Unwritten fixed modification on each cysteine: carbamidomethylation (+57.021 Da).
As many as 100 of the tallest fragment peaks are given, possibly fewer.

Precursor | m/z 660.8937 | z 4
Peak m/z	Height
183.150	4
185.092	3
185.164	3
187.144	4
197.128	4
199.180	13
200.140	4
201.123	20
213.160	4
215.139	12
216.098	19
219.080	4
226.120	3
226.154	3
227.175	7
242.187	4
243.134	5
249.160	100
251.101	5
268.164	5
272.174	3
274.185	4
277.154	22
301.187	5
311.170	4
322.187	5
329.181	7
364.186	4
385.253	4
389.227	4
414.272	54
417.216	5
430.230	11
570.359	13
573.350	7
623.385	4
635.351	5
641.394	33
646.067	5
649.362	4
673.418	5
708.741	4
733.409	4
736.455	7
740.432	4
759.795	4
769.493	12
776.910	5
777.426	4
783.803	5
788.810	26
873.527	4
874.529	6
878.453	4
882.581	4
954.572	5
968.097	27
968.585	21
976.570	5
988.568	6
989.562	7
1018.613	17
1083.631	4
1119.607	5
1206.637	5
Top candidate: LYSAGLTPYRPLLIEALKAGVPGLK
ID confidence: very likely, 90%
Also possible: none
Chemical formula: C125H206N30O32
Explained intensity: 66%
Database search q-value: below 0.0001
Measured neutral mass: 2639.546 Da
Peak identities:
414.272 → y4
570.359 → y6
641.394 → y7
769.493 → y8
385.253 → y8++
882.581 → y9
968.097 → y18++
1018.613 → y19++
759.795 → y22+++
788.810 → y23+++
277.154 → b2
364.186 → b3
242.187 → y2-H2O
417.216 → b4-H2O
249.160 → a2
187.144 → int. LT-CO
197.128 → int. VP
199.180 → int. LL-CO
200.140 → int. KA
215.139 → int. LT
216.098 → int. SAG
227.175 → int. LL
243.134 → int. IE
251.101 → int. YS
268.164 → int. PGL
311.170 → int. GVPG
329.181 → int. SAGL

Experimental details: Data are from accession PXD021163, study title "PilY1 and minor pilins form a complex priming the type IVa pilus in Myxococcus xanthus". The biological material was derived from Myxococcus xanthus DK 1622. Sample conditions: strain: DK1622 derivative. Cleavage enzyme: trypsin. Mass spectrometer used: Q Exactive.